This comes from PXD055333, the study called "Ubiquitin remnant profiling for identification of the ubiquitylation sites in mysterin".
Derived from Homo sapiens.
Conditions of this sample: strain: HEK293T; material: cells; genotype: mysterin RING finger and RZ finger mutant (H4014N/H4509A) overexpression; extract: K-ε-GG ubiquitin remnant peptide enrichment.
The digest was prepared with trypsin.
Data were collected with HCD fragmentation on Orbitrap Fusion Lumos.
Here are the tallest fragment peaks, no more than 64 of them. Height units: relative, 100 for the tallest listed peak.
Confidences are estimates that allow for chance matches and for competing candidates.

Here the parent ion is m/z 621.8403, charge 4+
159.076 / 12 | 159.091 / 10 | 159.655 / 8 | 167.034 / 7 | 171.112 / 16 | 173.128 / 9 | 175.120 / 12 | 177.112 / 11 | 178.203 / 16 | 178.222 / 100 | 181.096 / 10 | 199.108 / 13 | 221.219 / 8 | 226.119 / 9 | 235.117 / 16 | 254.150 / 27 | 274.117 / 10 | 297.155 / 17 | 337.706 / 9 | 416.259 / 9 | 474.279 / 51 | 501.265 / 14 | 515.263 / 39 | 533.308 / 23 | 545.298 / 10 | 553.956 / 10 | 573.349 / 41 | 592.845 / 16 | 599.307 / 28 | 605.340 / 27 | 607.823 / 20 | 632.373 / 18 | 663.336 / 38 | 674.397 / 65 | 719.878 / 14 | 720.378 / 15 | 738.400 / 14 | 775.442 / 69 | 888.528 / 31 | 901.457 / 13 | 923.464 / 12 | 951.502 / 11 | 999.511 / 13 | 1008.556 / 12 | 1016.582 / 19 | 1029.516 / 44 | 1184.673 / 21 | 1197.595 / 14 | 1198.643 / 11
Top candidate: ASLPTLGFTHFQPAQLTTVGK(gg)R, probability 0.99
Modified residues: a diglycine remnant of ubiquitin on K21; Formula: C112H178N32O32; Precursor mass error: +1.4 ppm; Matched intensity: 41%; Cleavages seen: 11 of 21; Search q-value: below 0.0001; Observed mass: 2483.332 Da; Residues whose order the peaks leave open: A1-S2, P4-L6, G7-Q12, P13-A14, G20-K21
Peak identities:
b2: 159.076
y1: 175.120
b3-H2O: 254.150
int(QPA): 297.155
y5^2: 337.706
y3: 474.279
y4: 573.349
y10^2: 592.845
y5: 674.397
y19^3: 738.400
y6: 775.442
y7: 888.528
y16^2: 951.502
y8: 1016.582
y10: 1184.673
y21-NH3^2: 1198.643